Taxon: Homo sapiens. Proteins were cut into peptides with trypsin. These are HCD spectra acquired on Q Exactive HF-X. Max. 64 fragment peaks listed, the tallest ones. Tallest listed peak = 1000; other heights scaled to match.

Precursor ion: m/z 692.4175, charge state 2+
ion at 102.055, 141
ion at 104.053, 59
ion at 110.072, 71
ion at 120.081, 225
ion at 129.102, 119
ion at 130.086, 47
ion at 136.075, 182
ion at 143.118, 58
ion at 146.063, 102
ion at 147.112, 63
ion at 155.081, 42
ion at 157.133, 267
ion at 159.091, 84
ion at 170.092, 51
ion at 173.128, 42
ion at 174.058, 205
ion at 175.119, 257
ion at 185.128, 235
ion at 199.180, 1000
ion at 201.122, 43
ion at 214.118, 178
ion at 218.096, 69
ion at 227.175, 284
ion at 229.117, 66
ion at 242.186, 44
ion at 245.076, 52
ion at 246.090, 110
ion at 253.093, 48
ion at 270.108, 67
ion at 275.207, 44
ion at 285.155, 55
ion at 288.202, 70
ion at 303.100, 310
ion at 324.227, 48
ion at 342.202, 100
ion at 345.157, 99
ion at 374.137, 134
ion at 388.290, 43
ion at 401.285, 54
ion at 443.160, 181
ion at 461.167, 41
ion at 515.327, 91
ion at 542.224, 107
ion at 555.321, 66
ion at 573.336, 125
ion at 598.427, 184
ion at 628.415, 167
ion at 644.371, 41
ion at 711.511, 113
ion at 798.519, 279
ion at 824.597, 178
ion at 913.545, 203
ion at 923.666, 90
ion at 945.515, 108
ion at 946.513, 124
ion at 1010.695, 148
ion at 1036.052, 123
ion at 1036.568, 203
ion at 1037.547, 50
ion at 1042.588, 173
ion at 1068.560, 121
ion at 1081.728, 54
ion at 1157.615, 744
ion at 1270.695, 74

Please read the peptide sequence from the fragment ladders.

The precursor m/z of 692.4175 at charge 2+ translates to a neutral mass of 1382.820 Da.

y series from the C-terminal end, starting value H2O + H+ (19.018):
y1 147.112: +128.094 = K
y2 275.207: +128.095 = K
y3 388.290: +113.083 = L/I
y5 598.427: +210.137 = maybe L/I + P; order not shown
y6 711.511: +113.084 = L/I
y7 824.597: +113.086 = L/I
y8 923.666: +99.069 = V
y9 1010.695: +87.029 = S
y10 1081.728: +71.033 = A
From the final y ion to the whole peptide (MH+): 302.10 = residues left unassigned

b ladder, read from the N-terminal end, beginning with a proton (1.007):
b1 174.058: +173.051 = M with the terminal +42.01
b2 303.100: +129.042 = E
b3 374.137: +71.037 = A
b4 461.167: +87.030 = S

So far the sequence reads [Acetyl]-MEASVLL<gap 210.137>LKK, with masses in place of the unread parts. Read L as L or I.

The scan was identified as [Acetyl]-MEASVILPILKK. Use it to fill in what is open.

210.137 Da is PI, whose residues add up to 210.137.
Total: 1382.821 Da calculated, 1382.820 Da from the precursor.

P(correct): 0.99
Fragment annotation: 102.055 [immonium E], 104.053 [immonium M], 129.102 [y1-H2O], 130.086 [y1-NH3], 146.063 [a1], 147.112 [y1], 174.058 [b1], 275.207 [y2], 303.100 [b2], 324.227 [internal ILP], 374.137 [b3], 388.290 [y3], 443.160 [b4-H2O], 461.167 [b4], 542.224 [b5-H2O], 598.427 [y5], 711.511 [y6], 824.597 [y7], 923.666 [y8], 1010.695 [y9], 1081.728 [y10]
Looks chimeric with: IIDEDGLLNLIR (2+), giving 175.119 [y1], 227.175 [b2], 288.202 [y2], 342.202 [b3], 401.285 [y3], 515.327 [y4], 628.415 [y5], 798.519 [y7], 913.545 [y8], 1042.588 [y9], 1157.615 [y10], 1270.695 [y11]